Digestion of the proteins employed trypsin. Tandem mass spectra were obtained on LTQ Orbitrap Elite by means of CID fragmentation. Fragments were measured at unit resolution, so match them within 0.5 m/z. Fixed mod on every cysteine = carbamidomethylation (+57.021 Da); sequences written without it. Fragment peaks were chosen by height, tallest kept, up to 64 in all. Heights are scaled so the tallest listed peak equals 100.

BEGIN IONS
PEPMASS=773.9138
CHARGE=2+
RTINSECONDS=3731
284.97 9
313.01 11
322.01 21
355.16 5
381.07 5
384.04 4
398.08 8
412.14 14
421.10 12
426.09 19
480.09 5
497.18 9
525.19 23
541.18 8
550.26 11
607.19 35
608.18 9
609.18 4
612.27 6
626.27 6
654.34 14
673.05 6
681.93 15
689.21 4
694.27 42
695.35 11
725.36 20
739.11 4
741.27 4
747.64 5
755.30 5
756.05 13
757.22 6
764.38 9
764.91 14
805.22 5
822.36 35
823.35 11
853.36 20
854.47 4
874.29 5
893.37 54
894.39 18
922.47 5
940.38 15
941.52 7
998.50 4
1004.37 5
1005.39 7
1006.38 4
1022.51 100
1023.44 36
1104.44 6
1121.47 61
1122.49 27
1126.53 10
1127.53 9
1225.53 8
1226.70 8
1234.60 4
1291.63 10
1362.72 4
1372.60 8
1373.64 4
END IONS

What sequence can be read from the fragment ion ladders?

The precursor, m/z 773.9138 with charge state 2+, has neutral mass 1545.813 Da.

y series (read from the C-terminus; start 19.018, water plus a proton):
y2 322.01: +302.99 = tentatively F + R, or M(+15.99) + R, order unknown
y3 421.10: +99.09 = V
y4 550.26: +129.16 = E
y5 607.19: +56.93 = G
y6 694.27: +87.08 = S
y7 822.36: +128.09 = K/Q
y8 893.37: +71.01 = A
y9 1022.51: +129.14 = E
y10 1121.47: +98.96 = V
y11 1234.60: +113.13 = L/I
y12 1291.63: +57.03 = G
y13 1362.72: +71.09 = A
The last y ion falls 184.10 short of MH+, which corresponds to tentatively A + L/I, or P + S, order unknown

Stepping through the b ions from the N-terminus, beginning from a proton (1.007):
b 313.01: +312.00 = perhaps R + R
b 426.09: +113.08 = L/I
b 525.19: +99.10 = V
b 654.34: +129.15 = E
b 725.36: +71.02 = A
b 853.36: +128.00 = K/Q
b 940.38: +87.02 = S
b 1126.53: +186.15 = tentatively W, or A + D, or E + G, or S + V, order unknown
b 1225.53: +99.00 = V
b 1372.60: +147.07 = F
From: last b ion; to: whole peptide (MH+ - H2O); difference: 156.21 = R

Reading, N- to C-terminus: <184.10>AGLVEA(K/Q)SGEVFR (unresolved stretches are given as masses). L = Leu or Ile.

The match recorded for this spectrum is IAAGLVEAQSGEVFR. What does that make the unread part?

The gap of 184.10 is IA, calculated 184.121.
Calculated mass 1545.815 Da; observed 1545.813 Da.

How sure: 0.99
Fragment annotation: 322.01 = y2; 421.10 = y3; 550.26 = y4; 607.19 = y5; 694.27 = y6; 822.36 = y7; 412.14 = y7^2+; 893.37 = y8; 1022.51 = y9; 1121.47 = y10; 1234.60 = y11; 1291.63 = y12; 1362.72 = y13; 681.93 = y13^2+; 313.01 = b4; 426.09 = b5; 525.19 = b6; 654.34 = b7; 725.36 = b8; 853.36 = b9; 940.38 = b10; 1126.53 = b12; 1225.53 = b13; 1372.60 = b14; 805.22 = y7-NH3; 1004.37 = y9-H2O; 1005.39 = y9-NH3; 1104.44 = y10-NH3; 922.47 = b10-H2O; 398.08 = a5; 497.18 = a6; 626.27 = a7; 764.91 = precursor-H2O^2+; 608.18 = y5 isotope; 695.35 = y6 isotope; 823.35 = y7 isotope; 854.47 = b9 isotope; 894.39 = y8 isotope; 941.52 = b10 isotope; 1006.38 = y9-NH3 isotope; 1023.44 = y9 isotope; 1122.49 = y10 isotope; 1373.64 = b14 isotope